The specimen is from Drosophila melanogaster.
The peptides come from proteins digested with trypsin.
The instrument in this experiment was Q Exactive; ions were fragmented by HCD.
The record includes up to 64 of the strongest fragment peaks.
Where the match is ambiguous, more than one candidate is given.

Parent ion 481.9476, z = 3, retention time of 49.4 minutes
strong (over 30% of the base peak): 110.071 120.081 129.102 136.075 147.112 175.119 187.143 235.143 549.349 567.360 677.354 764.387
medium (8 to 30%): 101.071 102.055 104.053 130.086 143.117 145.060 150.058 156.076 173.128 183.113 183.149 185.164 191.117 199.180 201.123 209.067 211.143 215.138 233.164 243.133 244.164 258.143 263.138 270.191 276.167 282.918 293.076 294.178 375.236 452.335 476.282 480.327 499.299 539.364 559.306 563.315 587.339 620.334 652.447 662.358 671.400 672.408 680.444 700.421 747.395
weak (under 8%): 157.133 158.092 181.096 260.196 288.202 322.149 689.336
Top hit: RLPLSLSGGSTVTR
Confidence in the match: 0.99
Mods: none
Molecular formula: C61H110N20O20
Monoisotopic mass: 1442.8205 Da
Precursor error: +0.3 ppm
Explained intensity: 34%
Cleavages seen: 11 of 13
What each peak is: b_5 567.360 | y_7 677.354 | y_8 764.387 | b_5-H2O 549.349 | y_1 175.119 | y_6 620.334 | a_6 652.447 | b_4 480.327 | b_6 680.444 | y_3 375.236 | b_2 270.191 | y_4 476.282 | y_2 276.167 | y_5 563.315 | a_4 452.335 | a_5 539.364 | int(LSG) 258.143 | y_1-NH3 158.092